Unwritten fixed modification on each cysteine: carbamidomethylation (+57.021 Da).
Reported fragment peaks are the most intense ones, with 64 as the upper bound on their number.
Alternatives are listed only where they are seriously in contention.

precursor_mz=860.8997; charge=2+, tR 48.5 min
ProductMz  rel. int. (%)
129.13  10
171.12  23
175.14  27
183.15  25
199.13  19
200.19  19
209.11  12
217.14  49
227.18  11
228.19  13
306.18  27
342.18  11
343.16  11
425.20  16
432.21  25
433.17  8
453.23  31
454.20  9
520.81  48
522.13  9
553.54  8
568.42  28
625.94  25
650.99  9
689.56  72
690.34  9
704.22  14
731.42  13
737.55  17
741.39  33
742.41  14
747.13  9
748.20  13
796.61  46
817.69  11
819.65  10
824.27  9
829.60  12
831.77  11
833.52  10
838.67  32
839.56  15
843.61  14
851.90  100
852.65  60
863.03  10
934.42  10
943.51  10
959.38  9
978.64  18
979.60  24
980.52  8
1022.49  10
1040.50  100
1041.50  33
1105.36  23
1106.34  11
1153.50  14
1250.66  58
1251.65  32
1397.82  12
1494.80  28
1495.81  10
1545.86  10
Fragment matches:
ion	m/z
y1 +R	175.14
y4 +GAE	432.21
y7 +GHD	741.39
y9 +SD	943.51
y10 +P	1040.50
y10^2	520.81
y11 +L	1153.50
y12 +P	1250.66
y12^2	625.94
y13 +F	1397.82
y14 +P	1494.80
y14^2	748.20
y15^2 +P	796.61
b2 +EP	227.18
b5 +PFP	568.42
y10-H2O	1022.49
b2-H2O	209.11
b3-H2O	306.18
b4-H2O	453.23
a2	199.13
prec-H2O^2	851.90
y4 isotope	433.17
b4-H2O isotope	454.20
y7 isotope	742.41
y10 isotope	1041.50
y12 isotope	1251.65
y14 isotope	1495.81
Top candidate: EPPFPLPSDGHDGAER
Probability correct: 0.99
Mods: none | Formula: C75H109N21O26 | Matched intensity: 55% | Cleavages seen: 10 of 15 | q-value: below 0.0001 | Protein match: Uncharacterized protein (TGME49_266630, A0A125YLZ6) | Position in protein: 170-185 | Protein's organism: Toxoplasma gondii | Neutral mass: 1719.785 Da | Order taken from the database: S8-D9, G10-D12, G13-E15

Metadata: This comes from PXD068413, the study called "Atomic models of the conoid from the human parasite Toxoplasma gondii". Taxon: Toxoplasma gondii. Digestion: trypsin. Acquisition instrument: Orbitrap Eclipse. MS2 resolution: low (0.5 m/z tolerance).